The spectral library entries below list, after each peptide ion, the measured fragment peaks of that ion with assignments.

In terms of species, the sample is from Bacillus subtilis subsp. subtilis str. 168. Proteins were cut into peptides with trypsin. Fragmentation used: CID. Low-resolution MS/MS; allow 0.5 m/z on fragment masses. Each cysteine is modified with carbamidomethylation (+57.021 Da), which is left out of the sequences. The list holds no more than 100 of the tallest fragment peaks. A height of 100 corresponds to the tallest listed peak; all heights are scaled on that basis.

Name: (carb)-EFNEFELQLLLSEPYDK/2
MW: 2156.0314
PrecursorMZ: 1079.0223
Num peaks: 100
376.1 6
504.4 7 y4-H2O
522.3 34 y4
523.4 8 y4 iso1
563.4 23 b4
564.4 20
633.3 6
651.4 12 y5
652.3 5 y5 iso1
738.4 40 y6
739.4 13 y6 iso1
833.5 4 y7-H2O
839.5 6 b6
851.5 32 y7
852.6 12 y7 iso1
872.4 4
877.7 10
880.6 5
886.7 8
891.5 5
899.7 4
910.8 6
916.9 5
924.4 9
928.3 8
931.9 4
933.6 5
948.5 5
952.6 7 b7
953.6 5 b7 iso1
964.6 18 y8
965.7 7 y8 iso1
976.0 5
979.4 8
985.0 14
993.0 12 y16²⁺
993.7 6
997.9 6
999.0 8
1003.8 100
1004.7 4
1017.1 6
1021.4 5
1030.5 11
1036.0 7
1036.8 9
1041.5 4
1044.4 8
1047.0 16
1052.4 6
1053.3 7
1058.1 27
1059.7 8 y9-H2O
1061.6 14
1062.8 7
1064.2 4
1065.5 22
1069.1 4
1149.5 4
1176.7 5 b9-NH3
1186.8 6
1192.6 4
1193.6 33 b9
1194.7 17 b9 iso1
1198.2 5
1205.9 6
1236.1 5
1266.0 11
1290.8 5
1293.8 4
1305.6 6
1306.8 33 b10
1307.7 17 b10 iso1
1319.0 8
1319.8 6
1348.3 20
1349.1 10
1367.3 7
1375.4 5
1377.0 5
1390.1 4
1391.8 7 a11
1392.7 9
1399.6 5
1419.6 51 b11
1420.7 26 b11 iso1
1460.9 8
1467.1 12
1482.9 16
1488.8 5 b12-H2O
1498.1 5
1502.4 5
1504.5 9
1505.4 13
1507.0 16
1507.9 8
1596.0 8
1617.8 11 b13-H2O
1618.8 9 b13-H2O iso1
1760.6 4
Estimated confidence: probable, 90%

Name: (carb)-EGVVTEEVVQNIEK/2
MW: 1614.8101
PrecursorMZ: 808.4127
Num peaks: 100
230.1 5 b2
258.1 6 y2-H2O
276.1 15 y2
301.2 6 a3
329.1 33 b3
389.3 17 y3
428.1 28 b4
459.2 7
486.3 11 y4-NH3
503.3 86 y4
511.4 9 b5-H2O
528.9 4
529.5 6
530.9 5
558.4 6
572.4 3
604.6 4
613.4 8 y5-H2O
614.4 18 y5-NH3
615.2 4 y5-NH3 iso1
615.9 4
631.3 100 y5
636.0 4
640.4 14 b6-H2O
642.5 4
644.5 12 y11²⁺
658.4 8 b6
665.6 4
666.4 4
679.5 5
695.5 14
712.1 5
713.6 17 y13-H2O²⁺
714.5 6
722.3 11 y13²⁺
730.5 66 y6
742.6 3
744.0 6
745.2 4
749.8 5
751.8 3
764.9 8
769.6 7
775.5 4
777.8 7
778.4 11
779.5 3
780.5 4
783.7 4
786.3 37
787.1 61
790.3 16
791.0 9
794.5 4
796.2 7
799.4 10 parent-H2O²⁺
800.0 6
813.4 6
829.6 33 y7
830.5 4 y7 iso1
858.4 5 a8
886.4 91 b8
890.7 4
912.5 10
913.3 4
918.7 5
934.2 4
935.0 7
941.5 9 y8-NH3
958.6 38 y8
984.4 14
985.5 94 b9
986.6 4 b9 iso1
987.7 5
998.3 5
1029.5 3
1051.2 4
1055.5 4
1060.8 5
1069.8 7
1070.7 11
1076.2 4
1087.6 24 y9
1113.5 6 b10
1127.6 5
1170.5 6
1171.6 11 y10-NH3
1188.7 61 y10
1227.0 4
1227.6 11 b11
1269.8 5
1270.9 13
1287.7 37 y11
1297.7 6
1340.7 59 b12
1341.5 7 b12 iso1
1444.0 7
1452.8 6 b13-NH3
1469.0 4
1469.8 25 b13
Estimated confidence: probable, 90%